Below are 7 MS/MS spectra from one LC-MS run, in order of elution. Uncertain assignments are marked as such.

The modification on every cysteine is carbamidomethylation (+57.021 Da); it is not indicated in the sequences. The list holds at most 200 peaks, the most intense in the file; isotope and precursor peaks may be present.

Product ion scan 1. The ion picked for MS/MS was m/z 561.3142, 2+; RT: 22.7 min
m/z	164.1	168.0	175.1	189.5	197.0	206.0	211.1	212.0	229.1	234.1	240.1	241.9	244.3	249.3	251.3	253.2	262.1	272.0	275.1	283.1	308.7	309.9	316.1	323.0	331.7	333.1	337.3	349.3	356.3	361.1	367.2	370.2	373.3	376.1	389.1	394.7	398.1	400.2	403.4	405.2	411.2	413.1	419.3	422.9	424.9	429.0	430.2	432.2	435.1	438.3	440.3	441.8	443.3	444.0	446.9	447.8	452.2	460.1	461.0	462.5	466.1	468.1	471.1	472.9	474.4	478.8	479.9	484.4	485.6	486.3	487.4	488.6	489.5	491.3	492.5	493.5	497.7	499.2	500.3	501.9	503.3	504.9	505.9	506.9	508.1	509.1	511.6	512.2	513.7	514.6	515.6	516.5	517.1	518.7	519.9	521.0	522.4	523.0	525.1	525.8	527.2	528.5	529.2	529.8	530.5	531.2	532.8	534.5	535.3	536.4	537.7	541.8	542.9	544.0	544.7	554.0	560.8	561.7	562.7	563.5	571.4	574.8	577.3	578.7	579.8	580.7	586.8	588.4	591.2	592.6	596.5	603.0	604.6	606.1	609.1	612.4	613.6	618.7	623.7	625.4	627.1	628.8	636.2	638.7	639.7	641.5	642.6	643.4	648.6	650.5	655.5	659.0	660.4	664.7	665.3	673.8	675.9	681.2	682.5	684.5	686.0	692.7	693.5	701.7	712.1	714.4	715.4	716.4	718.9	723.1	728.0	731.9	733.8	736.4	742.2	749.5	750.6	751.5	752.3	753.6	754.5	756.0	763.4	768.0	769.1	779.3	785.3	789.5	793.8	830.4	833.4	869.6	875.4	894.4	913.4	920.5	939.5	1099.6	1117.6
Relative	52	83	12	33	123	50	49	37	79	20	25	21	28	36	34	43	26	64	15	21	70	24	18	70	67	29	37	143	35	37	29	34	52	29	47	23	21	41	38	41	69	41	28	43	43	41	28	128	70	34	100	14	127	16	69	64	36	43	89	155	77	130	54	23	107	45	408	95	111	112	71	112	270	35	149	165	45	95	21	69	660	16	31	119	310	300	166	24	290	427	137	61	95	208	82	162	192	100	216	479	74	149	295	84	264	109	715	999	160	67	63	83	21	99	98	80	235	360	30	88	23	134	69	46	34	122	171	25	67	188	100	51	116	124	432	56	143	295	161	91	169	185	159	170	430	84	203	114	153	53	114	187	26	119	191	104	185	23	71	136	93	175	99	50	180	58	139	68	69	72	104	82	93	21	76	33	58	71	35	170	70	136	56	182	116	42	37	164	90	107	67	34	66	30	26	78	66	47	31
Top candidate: not identified

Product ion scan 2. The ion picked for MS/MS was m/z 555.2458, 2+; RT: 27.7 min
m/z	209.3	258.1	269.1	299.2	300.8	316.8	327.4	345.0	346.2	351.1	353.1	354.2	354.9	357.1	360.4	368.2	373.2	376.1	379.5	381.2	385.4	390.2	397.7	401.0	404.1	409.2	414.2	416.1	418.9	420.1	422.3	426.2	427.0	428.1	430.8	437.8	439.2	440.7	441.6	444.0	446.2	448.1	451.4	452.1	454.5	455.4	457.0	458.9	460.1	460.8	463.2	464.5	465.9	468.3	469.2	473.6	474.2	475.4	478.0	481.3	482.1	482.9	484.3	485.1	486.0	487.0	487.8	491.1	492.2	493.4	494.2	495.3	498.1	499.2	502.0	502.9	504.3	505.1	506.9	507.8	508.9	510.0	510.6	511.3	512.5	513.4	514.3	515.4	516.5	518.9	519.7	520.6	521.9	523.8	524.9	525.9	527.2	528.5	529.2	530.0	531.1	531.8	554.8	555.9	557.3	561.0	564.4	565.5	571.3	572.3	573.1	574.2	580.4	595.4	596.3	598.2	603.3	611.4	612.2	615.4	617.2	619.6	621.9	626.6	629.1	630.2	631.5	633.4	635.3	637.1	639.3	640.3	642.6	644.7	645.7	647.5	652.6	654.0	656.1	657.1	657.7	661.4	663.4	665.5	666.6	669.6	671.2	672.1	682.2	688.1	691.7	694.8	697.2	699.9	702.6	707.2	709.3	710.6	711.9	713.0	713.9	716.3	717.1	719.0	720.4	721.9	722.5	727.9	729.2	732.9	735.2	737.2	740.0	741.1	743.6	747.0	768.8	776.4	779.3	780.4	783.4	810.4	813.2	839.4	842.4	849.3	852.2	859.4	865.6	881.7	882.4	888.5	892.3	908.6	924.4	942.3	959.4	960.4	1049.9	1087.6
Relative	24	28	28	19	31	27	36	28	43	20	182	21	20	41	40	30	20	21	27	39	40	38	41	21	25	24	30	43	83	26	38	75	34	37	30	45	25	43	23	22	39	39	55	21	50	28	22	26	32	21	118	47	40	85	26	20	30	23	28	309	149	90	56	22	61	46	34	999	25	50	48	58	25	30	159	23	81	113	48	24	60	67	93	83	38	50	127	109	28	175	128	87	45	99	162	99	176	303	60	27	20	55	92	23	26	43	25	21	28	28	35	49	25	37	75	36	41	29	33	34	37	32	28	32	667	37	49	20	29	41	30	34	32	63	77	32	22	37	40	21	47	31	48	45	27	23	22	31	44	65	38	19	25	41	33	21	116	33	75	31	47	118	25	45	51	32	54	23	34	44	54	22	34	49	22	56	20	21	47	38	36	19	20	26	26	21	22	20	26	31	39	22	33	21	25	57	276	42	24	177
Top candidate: unknown

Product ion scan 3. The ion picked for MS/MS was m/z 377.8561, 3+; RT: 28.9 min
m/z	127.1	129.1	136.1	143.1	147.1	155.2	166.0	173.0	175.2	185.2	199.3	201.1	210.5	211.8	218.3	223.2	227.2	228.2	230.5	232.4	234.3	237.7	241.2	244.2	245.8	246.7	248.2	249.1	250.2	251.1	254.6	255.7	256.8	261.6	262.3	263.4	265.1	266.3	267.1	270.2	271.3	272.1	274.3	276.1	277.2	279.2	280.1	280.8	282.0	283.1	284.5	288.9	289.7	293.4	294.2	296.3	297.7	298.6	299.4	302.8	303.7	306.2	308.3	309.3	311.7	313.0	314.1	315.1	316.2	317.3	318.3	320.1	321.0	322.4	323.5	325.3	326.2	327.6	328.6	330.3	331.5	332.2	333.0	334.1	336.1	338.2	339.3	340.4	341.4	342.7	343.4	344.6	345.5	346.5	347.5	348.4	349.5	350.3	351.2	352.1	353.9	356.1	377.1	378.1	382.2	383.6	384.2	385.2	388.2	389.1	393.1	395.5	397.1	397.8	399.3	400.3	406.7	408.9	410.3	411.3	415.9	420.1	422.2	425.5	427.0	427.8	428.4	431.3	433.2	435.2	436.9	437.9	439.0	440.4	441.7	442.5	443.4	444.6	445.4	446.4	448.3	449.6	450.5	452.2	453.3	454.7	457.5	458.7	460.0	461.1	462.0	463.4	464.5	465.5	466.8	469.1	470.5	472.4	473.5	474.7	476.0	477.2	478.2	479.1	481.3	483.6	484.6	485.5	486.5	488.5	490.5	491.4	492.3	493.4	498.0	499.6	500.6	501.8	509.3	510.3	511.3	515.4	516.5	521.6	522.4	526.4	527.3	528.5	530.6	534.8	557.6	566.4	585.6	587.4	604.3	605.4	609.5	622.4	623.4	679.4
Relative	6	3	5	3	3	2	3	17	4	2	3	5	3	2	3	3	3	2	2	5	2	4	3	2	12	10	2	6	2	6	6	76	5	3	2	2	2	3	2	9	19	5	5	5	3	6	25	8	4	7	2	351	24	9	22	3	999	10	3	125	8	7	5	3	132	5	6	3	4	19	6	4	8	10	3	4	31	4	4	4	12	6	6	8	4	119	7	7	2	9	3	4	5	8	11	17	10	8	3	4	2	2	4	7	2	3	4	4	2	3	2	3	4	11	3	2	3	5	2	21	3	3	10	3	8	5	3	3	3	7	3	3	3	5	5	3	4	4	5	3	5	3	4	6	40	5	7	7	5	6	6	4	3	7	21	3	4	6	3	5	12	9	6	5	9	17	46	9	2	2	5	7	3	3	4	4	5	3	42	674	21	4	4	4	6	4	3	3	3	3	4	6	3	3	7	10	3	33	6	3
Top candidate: none found

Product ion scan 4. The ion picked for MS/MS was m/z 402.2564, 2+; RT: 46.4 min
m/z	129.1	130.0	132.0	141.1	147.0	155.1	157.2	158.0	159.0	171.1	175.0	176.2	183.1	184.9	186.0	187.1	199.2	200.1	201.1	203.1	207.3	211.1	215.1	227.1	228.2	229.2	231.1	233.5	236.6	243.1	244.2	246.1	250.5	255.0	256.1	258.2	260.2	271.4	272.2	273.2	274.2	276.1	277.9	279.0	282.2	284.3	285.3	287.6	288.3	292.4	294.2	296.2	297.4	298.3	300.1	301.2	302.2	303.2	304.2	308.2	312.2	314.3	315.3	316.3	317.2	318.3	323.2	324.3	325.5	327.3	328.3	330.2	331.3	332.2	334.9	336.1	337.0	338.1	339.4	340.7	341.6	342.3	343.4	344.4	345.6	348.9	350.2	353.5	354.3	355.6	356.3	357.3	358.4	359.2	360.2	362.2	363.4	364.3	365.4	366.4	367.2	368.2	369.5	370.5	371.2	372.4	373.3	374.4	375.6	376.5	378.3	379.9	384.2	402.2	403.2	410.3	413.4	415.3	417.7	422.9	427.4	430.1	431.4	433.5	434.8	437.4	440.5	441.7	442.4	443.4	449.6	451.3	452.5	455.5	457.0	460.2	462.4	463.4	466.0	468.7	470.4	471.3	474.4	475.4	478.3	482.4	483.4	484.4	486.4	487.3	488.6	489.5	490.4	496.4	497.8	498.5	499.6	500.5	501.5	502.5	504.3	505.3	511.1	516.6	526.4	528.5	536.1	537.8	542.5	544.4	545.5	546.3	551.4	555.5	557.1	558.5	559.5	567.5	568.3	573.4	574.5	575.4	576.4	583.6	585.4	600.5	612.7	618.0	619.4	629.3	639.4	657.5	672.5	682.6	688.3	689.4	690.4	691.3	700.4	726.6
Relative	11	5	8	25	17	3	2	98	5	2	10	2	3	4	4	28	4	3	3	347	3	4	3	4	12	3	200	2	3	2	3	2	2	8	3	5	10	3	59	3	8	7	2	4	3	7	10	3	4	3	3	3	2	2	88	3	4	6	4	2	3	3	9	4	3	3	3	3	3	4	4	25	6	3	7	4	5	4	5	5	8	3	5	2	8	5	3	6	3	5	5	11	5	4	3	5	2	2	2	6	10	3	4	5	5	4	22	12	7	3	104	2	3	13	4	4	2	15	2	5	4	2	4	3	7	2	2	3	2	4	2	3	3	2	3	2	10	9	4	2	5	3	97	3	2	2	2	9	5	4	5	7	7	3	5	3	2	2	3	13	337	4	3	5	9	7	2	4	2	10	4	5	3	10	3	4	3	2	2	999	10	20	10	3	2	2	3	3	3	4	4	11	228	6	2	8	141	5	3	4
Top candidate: no peptide assigned

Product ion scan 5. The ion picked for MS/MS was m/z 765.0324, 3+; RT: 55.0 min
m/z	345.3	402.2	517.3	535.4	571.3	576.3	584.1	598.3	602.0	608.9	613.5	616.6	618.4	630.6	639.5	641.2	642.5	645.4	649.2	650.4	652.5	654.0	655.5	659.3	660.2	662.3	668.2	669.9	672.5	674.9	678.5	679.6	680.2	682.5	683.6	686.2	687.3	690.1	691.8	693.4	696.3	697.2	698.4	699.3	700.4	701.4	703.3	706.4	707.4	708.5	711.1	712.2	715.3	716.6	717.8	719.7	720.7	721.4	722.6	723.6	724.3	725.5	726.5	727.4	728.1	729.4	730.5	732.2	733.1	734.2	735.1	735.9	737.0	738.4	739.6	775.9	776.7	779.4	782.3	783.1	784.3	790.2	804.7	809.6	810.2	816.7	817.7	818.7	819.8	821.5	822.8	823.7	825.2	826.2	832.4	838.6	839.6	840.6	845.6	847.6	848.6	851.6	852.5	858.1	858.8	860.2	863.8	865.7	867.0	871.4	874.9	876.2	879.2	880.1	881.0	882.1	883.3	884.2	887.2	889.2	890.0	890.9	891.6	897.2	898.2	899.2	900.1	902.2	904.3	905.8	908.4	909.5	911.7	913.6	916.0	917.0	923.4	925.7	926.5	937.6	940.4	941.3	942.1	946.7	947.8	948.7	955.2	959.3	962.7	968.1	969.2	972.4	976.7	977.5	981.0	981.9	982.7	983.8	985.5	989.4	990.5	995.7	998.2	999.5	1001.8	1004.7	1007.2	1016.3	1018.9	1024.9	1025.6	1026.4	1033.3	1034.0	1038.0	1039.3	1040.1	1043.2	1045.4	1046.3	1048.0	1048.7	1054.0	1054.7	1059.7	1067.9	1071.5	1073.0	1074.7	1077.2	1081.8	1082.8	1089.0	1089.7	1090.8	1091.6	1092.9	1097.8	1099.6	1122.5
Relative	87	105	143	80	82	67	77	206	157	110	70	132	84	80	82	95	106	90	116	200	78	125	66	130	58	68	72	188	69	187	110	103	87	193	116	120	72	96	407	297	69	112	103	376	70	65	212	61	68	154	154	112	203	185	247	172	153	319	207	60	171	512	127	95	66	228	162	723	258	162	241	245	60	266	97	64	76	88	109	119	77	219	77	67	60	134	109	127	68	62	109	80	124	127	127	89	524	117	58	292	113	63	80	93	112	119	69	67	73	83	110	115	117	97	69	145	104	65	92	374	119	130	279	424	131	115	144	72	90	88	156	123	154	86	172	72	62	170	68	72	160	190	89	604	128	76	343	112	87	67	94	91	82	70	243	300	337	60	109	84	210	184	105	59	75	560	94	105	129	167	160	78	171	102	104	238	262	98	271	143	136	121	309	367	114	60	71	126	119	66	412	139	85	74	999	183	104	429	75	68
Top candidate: none found

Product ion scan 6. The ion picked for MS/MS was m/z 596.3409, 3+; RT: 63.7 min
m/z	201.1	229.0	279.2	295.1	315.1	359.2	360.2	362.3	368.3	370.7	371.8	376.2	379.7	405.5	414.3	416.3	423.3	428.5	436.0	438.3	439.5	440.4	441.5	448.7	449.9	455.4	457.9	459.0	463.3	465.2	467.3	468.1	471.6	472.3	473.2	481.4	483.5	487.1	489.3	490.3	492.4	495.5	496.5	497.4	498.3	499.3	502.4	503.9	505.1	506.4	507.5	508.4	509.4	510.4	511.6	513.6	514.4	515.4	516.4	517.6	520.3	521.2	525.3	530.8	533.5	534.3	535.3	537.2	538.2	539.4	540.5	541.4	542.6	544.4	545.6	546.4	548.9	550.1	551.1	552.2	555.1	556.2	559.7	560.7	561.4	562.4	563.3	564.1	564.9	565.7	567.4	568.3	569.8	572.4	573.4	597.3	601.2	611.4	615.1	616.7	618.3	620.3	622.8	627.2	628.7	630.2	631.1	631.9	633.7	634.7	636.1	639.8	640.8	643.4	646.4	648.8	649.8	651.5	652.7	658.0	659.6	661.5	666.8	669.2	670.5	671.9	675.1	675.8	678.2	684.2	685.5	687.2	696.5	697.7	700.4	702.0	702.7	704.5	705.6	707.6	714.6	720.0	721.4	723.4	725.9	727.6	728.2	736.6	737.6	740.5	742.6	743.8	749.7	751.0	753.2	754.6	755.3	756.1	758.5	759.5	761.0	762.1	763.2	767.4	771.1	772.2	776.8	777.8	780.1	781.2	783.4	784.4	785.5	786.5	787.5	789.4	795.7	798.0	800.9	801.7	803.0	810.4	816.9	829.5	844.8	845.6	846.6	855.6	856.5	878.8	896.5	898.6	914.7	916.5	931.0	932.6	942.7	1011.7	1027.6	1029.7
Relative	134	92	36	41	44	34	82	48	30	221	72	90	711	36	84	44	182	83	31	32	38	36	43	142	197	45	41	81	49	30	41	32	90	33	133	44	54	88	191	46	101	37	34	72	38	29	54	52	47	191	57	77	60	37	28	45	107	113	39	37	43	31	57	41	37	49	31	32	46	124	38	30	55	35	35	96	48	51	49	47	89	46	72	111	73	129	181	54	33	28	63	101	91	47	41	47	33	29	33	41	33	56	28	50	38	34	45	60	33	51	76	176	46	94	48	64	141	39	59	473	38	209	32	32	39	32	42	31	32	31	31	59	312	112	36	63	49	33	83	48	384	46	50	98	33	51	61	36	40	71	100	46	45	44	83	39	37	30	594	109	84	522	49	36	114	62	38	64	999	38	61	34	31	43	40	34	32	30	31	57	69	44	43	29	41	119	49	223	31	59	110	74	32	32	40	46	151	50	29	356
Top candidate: no reliable match

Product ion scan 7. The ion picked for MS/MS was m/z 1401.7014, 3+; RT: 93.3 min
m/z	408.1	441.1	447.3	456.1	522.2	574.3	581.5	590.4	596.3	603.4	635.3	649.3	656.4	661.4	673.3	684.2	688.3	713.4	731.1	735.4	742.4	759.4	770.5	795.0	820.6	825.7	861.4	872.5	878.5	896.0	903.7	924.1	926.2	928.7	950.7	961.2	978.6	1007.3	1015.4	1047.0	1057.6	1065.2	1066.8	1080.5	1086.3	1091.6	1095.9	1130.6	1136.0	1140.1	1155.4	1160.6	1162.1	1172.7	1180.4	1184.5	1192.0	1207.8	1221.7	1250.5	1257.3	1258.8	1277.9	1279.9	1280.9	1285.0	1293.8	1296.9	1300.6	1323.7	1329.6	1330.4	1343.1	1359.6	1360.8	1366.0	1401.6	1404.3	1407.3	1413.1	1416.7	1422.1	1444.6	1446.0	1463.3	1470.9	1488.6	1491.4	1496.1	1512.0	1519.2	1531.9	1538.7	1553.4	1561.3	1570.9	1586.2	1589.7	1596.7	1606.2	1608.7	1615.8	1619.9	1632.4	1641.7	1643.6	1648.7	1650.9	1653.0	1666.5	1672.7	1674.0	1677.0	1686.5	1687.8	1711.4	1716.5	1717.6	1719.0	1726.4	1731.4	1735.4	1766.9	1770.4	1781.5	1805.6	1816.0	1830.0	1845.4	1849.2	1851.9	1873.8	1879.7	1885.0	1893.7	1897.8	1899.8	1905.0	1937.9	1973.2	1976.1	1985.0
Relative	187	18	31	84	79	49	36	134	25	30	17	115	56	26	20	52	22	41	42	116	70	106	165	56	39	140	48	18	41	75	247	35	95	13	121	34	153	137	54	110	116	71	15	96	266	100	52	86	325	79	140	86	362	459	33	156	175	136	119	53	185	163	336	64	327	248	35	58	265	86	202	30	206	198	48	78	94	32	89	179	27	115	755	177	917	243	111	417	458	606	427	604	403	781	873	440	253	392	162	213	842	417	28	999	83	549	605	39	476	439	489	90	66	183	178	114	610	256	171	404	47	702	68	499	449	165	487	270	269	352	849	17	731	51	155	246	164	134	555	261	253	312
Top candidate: unassigned

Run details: The study covers Mus musculus and Rattus norvegicus. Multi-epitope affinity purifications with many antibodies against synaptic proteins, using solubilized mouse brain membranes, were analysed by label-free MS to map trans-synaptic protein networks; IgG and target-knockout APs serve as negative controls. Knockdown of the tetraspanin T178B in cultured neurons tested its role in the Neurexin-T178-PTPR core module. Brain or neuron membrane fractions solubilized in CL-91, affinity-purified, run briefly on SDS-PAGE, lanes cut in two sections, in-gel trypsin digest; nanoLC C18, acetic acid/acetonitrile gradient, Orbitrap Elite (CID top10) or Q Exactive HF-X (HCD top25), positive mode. Experimental condition: material: brain membrane fraction; treatment: affinity purification with anti-XKR6; method: Orbitrap Elite, CID top10. The digestion used trypsin. Fragments were measured at unit resolution, so match them within 0.5 m/z.